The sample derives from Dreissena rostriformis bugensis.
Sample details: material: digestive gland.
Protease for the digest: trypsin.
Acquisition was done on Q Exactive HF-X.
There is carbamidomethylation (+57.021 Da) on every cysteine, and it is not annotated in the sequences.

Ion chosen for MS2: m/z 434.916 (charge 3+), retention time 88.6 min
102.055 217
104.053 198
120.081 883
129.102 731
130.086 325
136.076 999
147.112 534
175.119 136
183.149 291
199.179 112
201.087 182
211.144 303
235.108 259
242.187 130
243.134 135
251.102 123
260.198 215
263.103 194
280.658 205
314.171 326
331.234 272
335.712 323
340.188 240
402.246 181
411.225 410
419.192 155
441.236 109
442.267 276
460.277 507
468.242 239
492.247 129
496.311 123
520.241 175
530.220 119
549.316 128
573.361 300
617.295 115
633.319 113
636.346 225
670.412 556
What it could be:
#1 IKDFEPLEALK - 0.99
Elemental formula: C61H99N13O18 | Calculated mass: 1301.7231 Da | Share of listed intensity explained: 71%
Fragment matches:
- y1 +K, 147.112
- y2 +L, 260.198
- y3 +A, 331.234
- y4 +E, 460.277
- y5 +L, 573.361
- y6 +P, 670.412
- y6^2+, 335.712
- b2 +IK, 242.187
- b5 +DFE, 633.319
- y1-H2O, 129.102
- y1-NH3, 130.086
- y4-H2O, 442.267
- b3-NH3, 340.188
- PL-CO internal, 183.149
- EA internal, 201.087
- PL internal, 211.144
- DF-CO internal, 235.108
- LE internal, 243.134
- DF internal, 263.103
- LEA internal, 314.171
- PLEA internal, 411.225
- KDFE internal, 520.241
- imm E, 102.055
- imm F, 120.081